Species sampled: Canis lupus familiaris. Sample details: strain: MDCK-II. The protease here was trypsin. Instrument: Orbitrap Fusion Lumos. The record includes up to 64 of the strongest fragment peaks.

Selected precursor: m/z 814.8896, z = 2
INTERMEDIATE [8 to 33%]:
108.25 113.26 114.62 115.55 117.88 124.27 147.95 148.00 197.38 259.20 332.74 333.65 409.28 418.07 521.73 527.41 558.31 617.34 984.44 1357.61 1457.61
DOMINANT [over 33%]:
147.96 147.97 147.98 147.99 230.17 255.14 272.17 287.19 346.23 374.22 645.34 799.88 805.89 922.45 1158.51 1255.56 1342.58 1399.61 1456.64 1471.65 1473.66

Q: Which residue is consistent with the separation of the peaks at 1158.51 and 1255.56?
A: The peaks are 97.05 apart, matching proline (P) with residue mass 97.05.

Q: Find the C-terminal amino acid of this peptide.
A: R, that is, arginine.

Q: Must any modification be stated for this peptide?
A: Yes. Modification(s): a TMT 6/10/11-plex tag on the N-terminus.

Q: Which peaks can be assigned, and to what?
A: 230.17 (cleaved tag), 255.14 (y2-NH3), 259.20 (a1), 272.17 (y2), 287.19 (b1), 346.23 (a2), 374.22 (b2), 558.31 (b4), 617.34 (a5), 645.34 (b5), 805.89 (parent-H2O++), 922.45 (b7), 984.44 (y9), 1158.51 (y11), 1255.56 (y12), 1342.58 (y13), 1357.61 (b12)

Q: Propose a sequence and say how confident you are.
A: [TMT6plex]-GSPSSYNSSSSSPR
Match probability: 99%

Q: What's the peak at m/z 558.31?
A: m/z 558.31 represents b4, namely the first 4 residues (GSPS), charge 1+.

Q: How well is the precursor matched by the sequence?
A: The theoretical m/z is 814.8893, which gives an error of +0.3 ppm.

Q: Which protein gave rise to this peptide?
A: Epsin 3 (EPN3, A0A8C0LWQ0), residues 173 to 186.